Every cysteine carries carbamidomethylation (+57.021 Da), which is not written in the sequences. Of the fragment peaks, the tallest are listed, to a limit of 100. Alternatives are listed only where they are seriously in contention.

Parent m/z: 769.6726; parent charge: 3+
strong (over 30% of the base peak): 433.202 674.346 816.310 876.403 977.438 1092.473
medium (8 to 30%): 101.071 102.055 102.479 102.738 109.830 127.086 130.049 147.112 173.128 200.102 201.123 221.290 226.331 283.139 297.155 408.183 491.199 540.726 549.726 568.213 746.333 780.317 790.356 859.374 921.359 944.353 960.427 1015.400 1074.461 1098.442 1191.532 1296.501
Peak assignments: 147.11: y1; 433.20: y4; 674.35: y6; 876.40: y8; 977.44: y9; 1092.47: y10; 1191.53: y11; 746.33: y14²⁺; 816.31: b7; 944.35: b8; 1015.40: b9; 859.37: y8-NH3; 960.43: y9-NH3; 1074.46: y10-H2O; 408.18: b4-H2O; 568.21: b5-H2O; 1098.44: b10-H2O; 102.06: a1; 173.13: int TV-CO; 200.10: int AQ; 201.12: int TV; 297.16: int PAQ; 101.07: Q immonium
First choice: EPAQCTEQATVDTN(+0.98)SLQNGDK, probability 70% or EPAQCTEQATVDTNSLQ(+0.98)NGDK, probability 20%
Source protein: Breast carcinoma-amplified sequence 1 (BCAS1, O75363)
Protein positions: 521-541
Protein's organism: Homo sapiens
Precursor neutral mass: 2305.996 Da

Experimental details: The sample was sourced from Homo sapiens. Sample conditions: material: colorectal tissue, microdissected cells (FFPE); clinical group: normal mucosa. Proteolysis was carried out with trypsin. Method used for fragmentation: HCD.